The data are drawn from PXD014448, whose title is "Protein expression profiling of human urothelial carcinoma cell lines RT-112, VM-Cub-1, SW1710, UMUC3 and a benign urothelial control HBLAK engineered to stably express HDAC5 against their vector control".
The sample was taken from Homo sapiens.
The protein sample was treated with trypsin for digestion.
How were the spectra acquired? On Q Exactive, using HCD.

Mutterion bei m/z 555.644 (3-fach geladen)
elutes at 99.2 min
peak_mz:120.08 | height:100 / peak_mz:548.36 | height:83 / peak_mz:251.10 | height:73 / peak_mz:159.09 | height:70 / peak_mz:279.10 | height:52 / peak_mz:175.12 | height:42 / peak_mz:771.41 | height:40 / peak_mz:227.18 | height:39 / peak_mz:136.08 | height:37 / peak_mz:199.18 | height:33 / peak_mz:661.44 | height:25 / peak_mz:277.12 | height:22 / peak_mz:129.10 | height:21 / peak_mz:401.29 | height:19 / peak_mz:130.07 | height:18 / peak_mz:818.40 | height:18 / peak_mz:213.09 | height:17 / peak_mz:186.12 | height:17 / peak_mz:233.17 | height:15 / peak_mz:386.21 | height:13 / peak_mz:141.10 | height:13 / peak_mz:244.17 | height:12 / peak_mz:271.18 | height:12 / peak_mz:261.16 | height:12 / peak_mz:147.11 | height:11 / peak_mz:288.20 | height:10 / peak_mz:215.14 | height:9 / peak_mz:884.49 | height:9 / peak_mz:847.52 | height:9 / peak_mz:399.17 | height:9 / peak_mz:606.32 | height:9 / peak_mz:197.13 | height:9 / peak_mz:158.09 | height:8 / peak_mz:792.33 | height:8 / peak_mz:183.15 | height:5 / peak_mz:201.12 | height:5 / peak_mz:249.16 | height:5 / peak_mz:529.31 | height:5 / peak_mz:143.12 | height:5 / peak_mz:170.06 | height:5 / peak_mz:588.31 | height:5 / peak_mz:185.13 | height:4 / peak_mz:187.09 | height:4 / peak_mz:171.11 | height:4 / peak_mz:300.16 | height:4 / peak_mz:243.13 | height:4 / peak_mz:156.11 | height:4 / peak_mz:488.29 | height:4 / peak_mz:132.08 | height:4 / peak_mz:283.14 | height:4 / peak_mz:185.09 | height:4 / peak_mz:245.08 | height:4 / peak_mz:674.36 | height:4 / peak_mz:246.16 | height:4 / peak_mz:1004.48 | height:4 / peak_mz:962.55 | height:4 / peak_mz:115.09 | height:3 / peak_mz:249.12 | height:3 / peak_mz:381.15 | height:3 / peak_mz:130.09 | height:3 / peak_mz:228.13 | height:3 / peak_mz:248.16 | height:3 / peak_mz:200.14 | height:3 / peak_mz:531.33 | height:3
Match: [Carbamidomethyl]-KVGYTPDWIFLLR
Chance of being right: 0.65
Could also be: K[Carbamidomethyl]VGYTPDWIFLLR (confidence 0.15)
Identified fragments, assuming the first:
120.08 F immonium
136.08 Y immonium
158.09 y1-NH3
159.09 W immonium
175.12 y1
185.09 int. PD-CO
186.12 b1
199.18 int. LL-CO
213.09 int. PD
227.18 int. LL
233.17 int. IF-CO
261.16 int. IF
271.18 y2-NH3
288.20 y2
399.17 int. PDW
401.29 y3
531.33 y4-NH3
548.36 y4
588.31 b5-H2O
606.32 b5
661.44 y5
818.40 b7
847.52 y6
962.55 y7
1004.48 b8